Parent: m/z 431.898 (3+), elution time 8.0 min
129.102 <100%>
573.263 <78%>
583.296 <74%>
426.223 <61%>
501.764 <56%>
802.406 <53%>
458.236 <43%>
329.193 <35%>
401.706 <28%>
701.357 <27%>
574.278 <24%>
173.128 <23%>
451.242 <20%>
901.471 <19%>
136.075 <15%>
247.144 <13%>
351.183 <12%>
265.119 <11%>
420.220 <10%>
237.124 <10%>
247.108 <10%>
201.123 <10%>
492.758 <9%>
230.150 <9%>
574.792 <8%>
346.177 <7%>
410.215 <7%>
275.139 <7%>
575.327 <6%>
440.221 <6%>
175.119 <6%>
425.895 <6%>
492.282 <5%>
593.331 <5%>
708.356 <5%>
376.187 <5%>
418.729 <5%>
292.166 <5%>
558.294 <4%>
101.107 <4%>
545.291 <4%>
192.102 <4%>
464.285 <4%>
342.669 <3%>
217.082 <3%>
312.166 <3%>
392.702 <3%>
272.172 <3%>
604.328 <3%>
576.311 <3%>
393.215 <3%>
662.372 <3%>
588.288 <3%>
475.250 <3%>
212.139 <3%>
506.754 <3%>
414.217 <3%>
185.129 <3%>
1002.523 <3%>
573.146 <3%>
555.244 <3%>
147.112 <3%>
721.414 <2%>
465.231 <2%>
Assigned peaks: 175.12: y(1), 272.17: y(2), 329.19: y(3), 458.24: y(4), 573.26: y(5), 701.36: y(6), 351.18: y(6)++, 802.41: y(7), 401.71: y(7)++, 901.47: y(8), 451.24: y(8)++, 1002.52: y(9), 501.76: y(9)++, 583.30: y(10)++, 292.17: b(2), 393.22: b(3), 492.28: b(4), 593.33: b(5), 418.73: b(7)++, 312.17: y(3)-NH3, 440.22: y(4)-H2O, 342.67: y(6)-NH3++, 392.70: y(7)-H2O++, 492.76: y(9)-H2O++, 275.14: b(2)-NH3, 376.19: b(3)-NH3, 410.22: b(7)-NH3++, 101.11: a(1), 464.29: a(4), 425.90: parent-H2O+++, 426.22: parent-NH3+++, 173.13: int(TV-CO), 201.12: int(TV), 212.14: int(TK-H2O), 230.15: int(TK), 237.12: int(YT-CO), 247.11: int(YT-H2O), 265.12: int(YT), 136.08: imm Y
Leading candidate: KYTVTKDEGPR (99%)
Elemental formula: C56H92N16O19 | Intensity explained: 75% | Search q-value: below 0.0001 | From protein: Acetyl-CoA acetyltransferase (Celly_2544, F0RIL7) | Taxon: Cellulophaga lytica | Order taken from the database: none

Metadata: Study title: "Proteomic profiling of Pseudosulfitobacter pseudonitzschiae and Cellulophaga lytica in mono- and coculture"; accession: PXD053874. The study covers Cellulophaga lytica and Pseudosulfitobacter pseudonitzschiae. Experimental condition: material: cells from agar colonies; medium: RMAR agar (1.2% agar). Protease used: trypsin. The mass spectrometer used was Orbitrap Exploris 480, with HCD as the fragmentation method.